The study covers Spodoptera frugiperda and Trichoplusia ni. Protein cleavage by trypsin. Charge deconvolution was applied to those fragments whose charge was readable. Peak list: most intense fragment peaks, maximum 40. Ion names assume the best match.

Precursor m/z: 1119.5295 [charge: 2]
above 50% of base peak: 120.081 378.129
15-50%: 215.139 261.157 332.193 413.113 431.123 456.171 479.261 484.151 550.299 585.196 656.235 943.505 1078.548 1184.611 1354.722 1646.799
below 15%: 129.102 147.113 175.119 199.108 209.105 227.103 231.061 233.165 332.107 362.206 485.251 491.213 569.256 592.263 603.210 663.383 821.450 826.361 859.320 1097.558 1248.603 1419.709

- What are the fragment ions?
  147.113: y1+ +K, 261.157: y2+ +N, 332.193: y3+ +A, 479.261: y4+ +F, 550.299: y5+ +A, 663.383: y6+ +L, 821.450: y8+ +SA, 1078.548: y10+ +EQ, 1646.799: y15+, 231.061: b2+ +DD, 378.129: b3+ +F, 491.213: b4+ +L, 592.263: b5+ +T, 129.102: y1-H2O+, 199.108: internal TP, 215.139: internal LT, 227.103: internal PE, 362.206: internal FLT, 456.171: internal PEND, 569.256: internal PENDI, 120.081: F immonium

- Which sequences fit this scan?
  DDFLTPENDIEQSALAFANK
Estimated probability: 0.99
Close rivals: -

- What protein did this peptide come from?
  Hemocytin (LOC118266761, A0A9R0E4B3, Spodoptera frugiperda), residues 931 to 950; it is shared, with other genes numbering 1.